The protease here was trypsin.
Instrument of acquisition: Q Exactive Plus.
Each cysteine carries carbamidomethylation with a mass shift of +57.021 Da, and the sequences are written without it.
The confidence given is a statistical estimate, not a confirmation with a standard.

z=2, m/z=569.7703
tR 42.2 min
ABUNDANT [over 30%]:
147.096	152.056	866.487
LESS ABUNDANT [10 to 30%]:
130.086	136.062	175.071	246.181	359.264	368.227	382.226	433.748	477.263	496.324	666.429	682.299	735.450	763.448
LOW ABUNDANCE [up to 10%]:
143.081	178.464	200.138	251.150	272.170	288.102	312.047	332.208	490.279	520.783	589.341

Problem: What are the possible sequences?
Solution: SSMS[+79.9663]GLHLVK
Match probability: 99%

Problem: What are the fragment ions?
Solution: 246.18 (y2), 359.26 (y3), 496.32 (y4), 666.43 (y6), 175.07 (b2), 130.09 (y1-NH3), 735.45 (y7-H3PO4), 368.23 (y7-H3PO4++), 866.49 (y8-H3PO4), 433.75 (y8-H3PO4++), 477.26 (y9-H3PO4++), 288.10 (b3-H2O), 682.30 (b7-H3PO4), 520.78 (precursor-H3PO4++), 251.15 (LH internal)